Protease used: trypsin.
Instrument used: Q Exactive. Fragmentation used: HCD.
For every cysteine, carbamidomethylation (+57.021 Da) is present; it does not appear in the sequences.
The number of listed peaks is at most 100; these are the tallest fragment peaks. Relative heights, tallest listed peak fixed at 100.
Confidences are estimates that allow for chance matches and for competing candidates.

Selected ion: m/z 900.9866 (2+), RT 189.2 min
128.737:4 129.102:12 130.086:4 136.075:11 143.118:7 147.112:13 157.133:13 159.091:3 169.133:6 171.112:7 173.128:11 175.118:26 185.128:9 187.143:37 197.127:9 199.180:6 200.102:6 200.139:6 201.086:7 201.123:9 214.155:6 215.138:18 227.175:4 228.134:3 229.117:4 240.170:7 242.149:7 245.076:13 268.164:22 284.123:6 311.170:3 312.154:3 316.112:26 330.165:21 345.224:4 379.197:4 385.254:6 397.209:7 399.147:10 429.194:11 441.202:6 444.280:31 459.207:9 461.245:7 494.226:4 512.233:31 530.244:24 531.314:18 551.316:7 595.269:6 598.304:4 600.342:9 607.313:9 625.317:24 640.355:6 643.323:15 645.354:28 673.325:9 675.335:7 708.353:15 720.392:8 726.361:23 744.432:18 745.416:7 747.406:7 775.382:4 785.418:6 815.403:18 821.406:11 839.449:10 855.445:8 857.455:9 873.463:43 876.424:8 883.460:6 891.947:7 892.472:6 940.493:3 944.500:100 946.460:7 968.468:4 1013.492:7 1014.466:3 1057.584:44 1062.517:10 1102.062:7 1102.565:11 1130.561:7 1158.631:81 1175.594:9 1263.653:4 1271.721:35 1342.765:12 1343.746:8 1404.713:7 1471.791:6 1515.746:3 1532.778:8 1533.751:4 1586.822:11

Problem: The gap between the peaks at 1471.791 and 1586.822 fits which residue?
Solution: Peak-to-peak difference 115.031; matches aspartate (D), residue mass 115.027.

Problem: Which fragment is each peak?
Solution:
| m/z | ion |
|---|---|
| 147.112 | y1 |
| 444.280 | y4 |
| 531.314 | y5 |
| 645.354 | y6 |
| 873.463 | y8 |
| 944.500 | y9 |
| 1057.584 | y10 |
| 1158.631 | y11 |
| 1271.721 | y12 |
| 1342.765 | y13 |
| 1471.791 | y14 |
| 1586.822 | y15 |
| 215.138 | b2 |
| 330.165 | b3 |
| 459.207 | b4 |
| 530.244 | b5 |
| 643.323 | b6 |
| 857.455 | b8 |
| 129.102 | y1-H2O |
| 130.086 | y1-NH3 |
| 197.127 | b2-H2O |
| 312.154 | b3-H2O |
| 512.233 | b5-H2O |
| 625.317 | b6-H2O |
| 726.361 | b7-H2O |
| 839.449 | b8-H2O |
| 187.143 | a2 |
| 892.472 | parent-NH3^2 |
| 157.133 | internal AL-CO |
| 173.128 | internal SL-CO |
| 185.128 | internal AL |
| 201.086 | internal EA |
| 201.123 | internal SL |
| 229.117 | internal LD |
| 245.076 | internal DE |
| 316.112 | internal DEA |
| 429.194 | internal LDEA |

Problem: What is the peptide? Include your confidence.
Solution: TLDEALTLAEVNSPSLK
Probability correct: 0.99

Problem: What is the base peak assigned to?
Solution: m/z 944.500 = y9; the last 9 residues (AEVNSPSLK), charge 1+.

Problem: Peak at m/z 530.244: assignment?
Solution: m/z 530.244 is due to b5, that is, the first 5 residues (TLDEA), charge 1+.

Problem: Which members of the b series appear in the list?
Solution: b2, b3, b4, b5, b6 and b8.

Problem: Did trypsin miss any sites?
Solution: No, none.